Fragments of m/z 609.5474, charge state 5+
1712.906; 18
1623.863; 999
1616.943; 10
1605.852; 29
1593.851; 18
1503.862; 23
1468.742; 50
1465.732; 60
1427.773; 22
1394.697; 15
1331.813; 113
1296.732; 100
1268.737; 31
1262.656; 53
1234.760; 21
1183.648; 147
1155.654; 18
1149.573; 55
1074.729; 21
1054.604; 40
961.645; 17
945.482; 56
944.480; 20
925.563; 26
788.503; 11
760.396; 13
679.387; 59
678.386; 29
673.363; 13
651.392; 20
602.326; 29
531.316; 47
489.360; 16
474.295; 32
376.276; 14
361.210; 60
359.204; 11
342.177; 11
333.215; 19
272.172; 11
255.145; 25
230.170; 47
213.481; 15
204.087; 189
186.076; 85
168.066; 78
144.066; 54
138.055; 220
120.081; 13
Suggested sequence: [+229.1629]-NSK[+229.1629]HEELMLGDPC[+57.0215]LK[+229.1629]DLK[+229.1629]
ID confidence: almost certain
Lower-ranked matches: n/a
Elemental formula: C122[13C]16H231N29[15N]4O38S2
Theoretical neutral mass: 3042.7017 Da
Share of listed intensity explained: 23%
Order taken from the database: N1-K3, G10-D11, K15-D16
Matched peaks: 376.276 [y1 +K[+229.1629]], 489.360 [y2 +L], 961.645 [y4 +K[+229.1629]D], 1074.729 [y5 +L], 1234.760 [y6 +C[+57.0215]], 1331.813 [y7 +P], 1503.862 [y9 +GD], 1616.943 [y10 +L], 788.503 [b3 +[+229.1629]-NSK[+229.1629]], 925.563 [b4 +H], 1054.604 [b5 +E], 1183.648 [b6 +E], 1296.732 [b7 +L], 1427.773 [b8 +M], 1712.906 [b11 +LGD], 1155.654 [a6], 1268.737 [a7], 230.170 [intact tag]

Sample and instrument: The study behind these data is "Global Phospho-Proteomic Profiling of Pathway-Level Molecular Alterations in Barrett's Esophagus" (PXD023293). Derived from Homo sapiens. Sample details: material: esophageal biopsy; multiplexed: Barrett's esophagus, paired adjacent normal and non-Barrett's control biopsies. Digested with trypsin. Instrument | Q Exactive HF-X. Where isotope peaks gave a fragment's charge, it was converted to its singly charged m/z.